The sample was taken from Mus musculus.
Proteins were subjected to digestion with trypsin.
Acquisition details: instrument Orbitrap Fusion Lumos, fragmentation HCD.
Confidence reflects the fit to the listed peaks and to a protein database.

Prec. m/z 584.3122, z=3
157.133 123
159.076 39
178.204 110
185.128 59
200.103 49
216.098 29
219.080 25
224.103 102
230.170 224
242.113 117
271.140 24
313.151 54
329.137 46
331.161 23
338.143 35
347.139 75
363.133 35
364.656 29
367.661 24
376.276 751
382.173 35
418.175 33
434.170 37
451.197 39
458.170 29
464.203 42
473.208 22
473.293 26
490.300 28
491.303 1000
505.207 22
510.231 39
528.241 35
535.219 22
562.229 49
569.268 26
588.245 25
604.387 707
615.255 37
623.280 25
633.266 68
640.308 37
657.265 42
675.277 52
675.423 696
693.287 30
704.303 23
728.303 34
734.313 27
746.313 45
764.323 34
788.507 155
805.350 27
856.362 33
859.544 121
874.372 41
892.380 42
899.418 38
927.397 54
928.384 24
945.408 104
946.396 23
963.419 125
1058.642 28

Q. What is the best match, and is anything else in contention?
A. GTTASQM(ox)AQALALDK(tmt) (prob. 0.99)

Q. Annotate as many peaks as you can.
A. 376.28 = y1, 491.30 = y2, 604.39 = y3, 675.42 = y4, 788.51 = y5, 859.54 = y6, 1058.64 = y8, 159.08 = b2, 331.16 = b4, 693.29 = b7, 764.32 = b8, 892.38 = b9, 963.42 = b10, 473.29 = y2-H2O, 242.11 = b3-H2O, 313.15 = b4-H2O, 528.24 = b6-H2O, 675.28 = b7-H2O, 746.31 = b8-H2O, 874.37 = b9-H2O, 899.42 = b10-CH4SO, 945.41 = b10-H2O, 946.40 = b10-NH3, 157.13 = int(AL-CO), 185.13 = int(AL), 200.10 = int(AQ), 216.10 = int(SQ), 219.08 = int(M(ox)A), 271.14 = int(AQA), 347.14 = int(QM(ox)A), 363.13 = int(SQM(ox)), 418.18 = int(M(ox)AQA), 434.17 = int(ASQM(ox)), 230.17 = whole tag

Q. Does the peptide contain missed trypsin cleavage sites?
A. No missed cleavages.